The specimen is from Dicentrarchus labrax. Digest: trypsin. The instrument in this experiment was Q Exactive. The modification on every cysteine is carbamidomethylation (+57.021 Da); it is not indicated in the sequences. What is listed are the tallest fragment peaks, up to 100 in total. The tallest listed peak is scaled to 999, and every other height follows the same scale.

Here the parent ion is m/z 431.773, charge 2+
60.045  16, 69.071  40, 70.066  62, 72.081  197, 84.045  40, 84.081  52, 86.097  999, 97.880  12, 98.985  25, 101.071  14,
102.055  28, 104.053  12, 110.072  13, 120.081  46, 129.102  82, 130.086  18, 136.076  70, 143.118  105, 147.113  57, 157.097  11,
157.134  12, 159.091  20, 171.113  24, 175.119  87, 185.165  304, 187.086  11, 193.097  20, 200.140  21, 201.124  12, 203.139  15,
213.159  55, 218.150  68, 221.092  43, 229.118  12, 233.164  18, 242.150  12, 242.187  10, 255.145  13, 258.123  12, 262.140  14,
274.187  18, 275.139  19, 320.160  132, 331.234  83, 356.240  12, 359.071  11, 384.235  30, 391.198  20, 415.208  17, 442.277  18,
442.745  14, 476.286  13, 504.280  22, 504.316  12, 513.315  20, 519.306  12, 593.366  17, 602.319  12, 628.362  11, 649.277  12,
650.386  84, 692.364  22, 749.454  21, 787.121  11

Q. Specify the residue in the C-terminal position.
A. K (lysine).

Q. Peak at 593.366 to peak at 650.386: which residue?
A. The two peaks differ by 57.020; this matches glycine (G), residue mass 57.021.

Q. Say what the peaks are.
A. y1 +K = 147.113, y2 +A = 218.150, y3 +L = 331.234, y5 +YV = 593.366, y6 +G = 650.386, y7 +V = 749.454, b2 +IV = 213.159, y1-H2O = 129.102, y1-NH3 = 130.086, y2-H2O = 200.140, y2-NH3 = 201.124, a2 = 185.165, a3 = 242.187, internal-VG = 157.097, internal-GY-CO = 193.097, internal-GY = 221.092, internal-VGY = 320.160, imm. V = 72.081, imm. K-NH3 = 84.081, imm. L/I = 86.097, imm. Y = 136.076

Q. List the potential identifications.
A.
- IVGYVLAK (confident)

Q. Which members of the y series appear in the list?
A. y1, y2, y3, y5, y6 and y7.

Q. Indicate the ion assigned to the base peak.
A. m/z 86.097 represents imm. L/I, namely the immonium ion of leucine or isoleucine.

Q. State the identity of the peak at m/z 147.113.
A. You are looking at y1 at m/z 147.113, which corresponds to the last residue (K), charge 1+.